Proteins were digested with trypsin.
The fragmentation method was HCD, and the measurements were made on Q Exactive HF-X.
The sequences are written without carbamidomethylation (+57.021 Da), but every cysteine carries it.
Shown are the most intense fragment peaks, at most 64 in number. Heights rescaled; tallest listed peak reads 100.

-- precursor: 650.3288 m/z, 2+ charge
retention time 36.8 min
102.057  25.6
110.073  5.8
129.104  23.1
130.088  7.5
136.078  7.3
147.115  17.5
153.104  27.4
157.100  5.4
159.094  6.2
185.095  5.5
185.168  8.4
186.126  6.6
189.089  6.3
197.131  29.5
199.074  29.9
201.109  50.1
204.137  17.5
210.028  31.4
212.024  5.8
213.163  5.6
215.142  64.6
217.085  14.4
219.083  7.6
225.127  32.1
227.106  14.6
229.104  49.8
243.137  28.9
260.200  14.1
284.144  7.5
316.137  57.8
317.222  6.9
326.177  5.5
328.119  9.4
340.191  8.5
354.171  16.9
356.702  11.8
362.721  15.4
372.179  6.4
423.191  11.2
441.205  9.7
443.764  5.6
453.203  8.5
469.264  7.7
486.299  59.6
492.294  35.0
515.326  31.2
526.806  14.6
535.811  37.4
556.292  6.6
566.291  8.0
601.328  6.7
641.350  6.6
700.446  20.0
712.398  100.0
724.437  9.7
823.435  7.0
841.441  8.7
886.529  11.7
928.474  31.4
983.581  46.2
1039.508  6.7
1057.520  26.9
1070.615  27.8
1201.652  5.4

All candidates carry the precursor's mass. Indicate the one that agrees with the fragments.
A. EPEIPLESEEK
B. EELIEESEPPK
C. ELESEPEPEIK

Option C: ELESEPEPEIK. The matched b and y ions number 3 for A, 3 for B and 10 for C.

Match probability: 99%
Peaks accounted for: a1 = 102.057, y1-H2O = 129.104, y1-NH3 = 130.088, y1 = 147.115, a2 = 215.142, b2-H2O = 225.127, b2 = 243.137, y2 = 260.200, PEI internal = 340.191, b3-H2O = 354.171, y6^2 = 356.702, b3 = 372.179, b4-H2O = 441.205, EPEP internal = 453.203, y4 = 486.299, PEPEI internal = 566.291, y6 = 712.398, y7-H2O = 823.435, y7 = 841.441, y8 = 928.474, y9-H2O = 1039.508, y9 = 1057.520